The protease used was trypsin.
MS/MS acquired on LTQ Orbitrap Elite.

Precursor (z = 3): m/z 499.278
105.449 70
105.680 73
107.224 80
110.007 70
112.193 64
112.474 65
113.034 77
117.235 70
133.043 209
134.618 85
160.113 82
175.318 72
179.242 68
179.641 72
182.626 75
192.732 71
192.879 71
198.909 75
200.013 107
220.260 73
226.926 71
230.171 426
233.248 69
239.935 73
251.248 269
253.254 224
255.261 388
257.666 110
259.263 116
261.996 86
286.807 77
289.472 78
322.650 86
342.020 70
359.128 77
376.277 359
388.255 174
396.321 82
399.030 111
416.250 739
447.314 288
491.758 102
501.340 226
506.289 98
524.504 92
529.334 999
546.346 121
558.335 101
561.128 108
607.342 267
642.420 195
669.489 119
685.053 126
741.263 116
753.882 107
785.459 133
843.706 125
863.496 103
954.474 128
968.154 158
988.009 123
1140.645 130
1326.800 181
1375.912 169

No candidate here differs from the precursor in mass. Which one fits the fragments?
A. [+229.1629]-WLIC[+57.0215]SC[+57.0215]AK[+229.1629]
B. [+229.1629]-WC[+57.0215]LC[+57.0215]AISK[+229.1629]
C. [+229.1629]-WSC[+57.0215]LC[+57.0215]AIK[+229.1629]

Final answer: A, [+229.1629]-WLIC[+57.0215]SC[+57.0215]AK[+229.1629]. Totals of matched b and y ions: 6 for A, 2 for B and 2 for C.

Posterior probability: 0.98
Fragment matches:
ion	m/z
b_2	529.33
b_1	416.25
intact tag	230.17
y_1	376.28
y_2	447.31
y_3	607.34
a_2	501.34
imm(C(cam))	133.04
b_3	642.42
a_1	388.26